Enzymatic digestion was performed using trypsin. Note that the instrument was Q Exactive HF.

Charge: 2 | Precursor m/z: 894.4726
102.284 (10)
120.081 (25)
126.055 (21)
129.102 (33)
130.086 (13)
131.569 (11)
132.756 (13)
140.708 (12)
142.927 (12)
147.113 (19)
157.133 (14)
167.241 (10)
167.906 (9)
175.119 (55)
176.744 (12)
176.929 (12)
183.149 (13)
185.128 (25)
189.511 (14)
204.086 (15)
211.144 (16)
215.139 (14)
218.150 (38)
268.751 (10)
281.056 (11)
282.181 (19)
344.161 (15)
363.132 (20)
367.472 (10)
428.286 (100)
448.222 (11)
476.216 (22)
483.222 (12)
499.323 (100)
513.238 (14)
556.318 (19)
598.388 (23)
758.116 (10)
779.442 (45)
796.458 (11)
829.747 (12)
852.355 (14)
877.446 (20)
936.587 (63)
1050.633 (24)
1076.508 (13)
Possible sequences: {"LAASM(ox)TM(ox)NPQLVAPIAK": "secure, 99%"}
Formula: C77H134N20O24S2; Calculated monoisotopic mass: 1786.9321 Da; Precursor mass error: -0.8 ppm; Share of listed intensity explained: 53%; Bonds covered: 8 of 16
Peak annotations:
129.102: y1-18
130.086: y1-17
147.113: y1
157.133: a2
183.149: int PI-28
185.128: b2
211.144: int PI
218.150: y2
282.181: int API
363.132: int TM(ox)N
428.286: y4
499.323: y5
598.388: y6
852.355: b8
936.587: y9
1050.633: y10